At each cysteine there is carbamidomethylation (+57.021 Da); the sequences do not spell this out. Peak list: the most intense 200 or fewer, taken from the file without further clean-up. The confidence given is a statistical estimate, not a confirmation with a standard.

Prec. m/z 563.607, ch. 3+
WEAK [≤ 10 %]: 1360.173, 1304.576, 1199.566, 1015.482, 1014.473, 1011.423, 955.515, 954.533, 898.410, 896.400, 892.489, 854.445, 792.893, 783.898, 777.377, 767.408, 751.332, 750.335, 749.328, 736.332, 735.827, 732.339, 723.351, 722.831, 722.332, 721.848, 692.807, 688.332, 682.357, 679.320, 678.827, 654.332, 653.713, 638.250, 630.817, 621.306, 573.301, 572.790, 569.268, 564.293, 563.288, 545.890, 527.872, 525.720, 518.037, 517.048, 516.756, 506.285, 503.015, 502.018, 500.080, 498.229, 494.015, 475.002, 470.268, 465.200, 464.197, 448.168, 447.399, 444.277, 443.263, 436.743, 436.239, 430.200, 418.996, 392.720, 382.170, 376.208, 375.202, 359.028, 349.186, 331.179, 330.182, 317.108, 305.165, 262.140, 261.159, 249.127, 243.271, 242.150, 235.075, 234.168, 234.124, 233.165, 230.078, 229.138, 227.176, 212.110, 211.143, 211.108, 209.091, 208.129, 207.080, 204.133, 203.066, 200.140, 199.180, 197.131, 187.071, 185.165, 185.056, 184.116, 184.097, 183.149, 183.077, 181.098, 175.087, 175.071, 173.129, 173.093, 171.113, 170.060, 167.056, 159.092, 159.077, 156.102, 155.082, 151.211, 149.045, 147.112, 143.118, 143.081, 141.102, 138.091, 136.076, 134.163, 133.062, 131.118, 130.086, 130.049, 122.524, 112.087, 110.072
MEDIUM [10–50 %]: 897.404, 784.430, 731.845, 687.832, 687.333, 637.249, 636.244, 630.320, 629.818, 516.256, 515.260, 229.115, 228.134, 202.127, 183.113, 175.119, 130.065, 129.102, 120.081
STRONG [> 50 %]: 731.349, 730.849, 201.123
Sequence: DLSDNLCSLRPNER (0.99)
Mods: only the fixed ones | Intensity explained: 55% | Cleavages seen: 9 of 13 | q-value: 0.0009
What each peak is: imm(R-NH3) (112.087) | int SD-CO (175.071) | y1 (175.119) | int SD-H2O (185.056) | int NL-CO (200.140) | a2 (201.123) | a2 isotope (202.127) | int SD (203.066) | b2-H2O (211.108) | b2-H2O isotope (212.110) | int NL (228.134) | b2 (229.115) | int NL isotope (229.138) | int DN (230.078) | y4-H2O++ (249.127) | int SDN (317.108) | y6++ (392.720) | y7++ (436.239) | y7++ isotope (436.743) | y4-NH3 (498.229) | y4 (515.260) | y8++ (516.256) | y8++ isotope (516.756) | y9++ (572.790) | y10-NH3++ (621.306) | y10++ (629.818) | y10++ isotope (630.320) | y10++ 2nd isotope (630.817) | y5-NH3 (654.332) | y11-NH3++ (678.827) | y11++ (687.333) | y11++ isotope (687.832) | y11++ 2nd isotope (688.332) | y12-H2O++ (721.848) | y12-NH3++ (722.332) | y12-NH3++ isotope (722.831) | y12++ (730.849) | y12++ isotope (731.349) | y12++ 2nd isotope (731.845) | b13-NH3++ (749.328) | y6-NH3 (767.408) | y6 (784.430) | y7-NH3 (854.445) | y8-NH3 (1014.473) | y8-NH3 isotope (1015.482)

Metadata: Digestion enzyme: trypsin. Mass spectrometer Q Exactive, fragmentation HCD.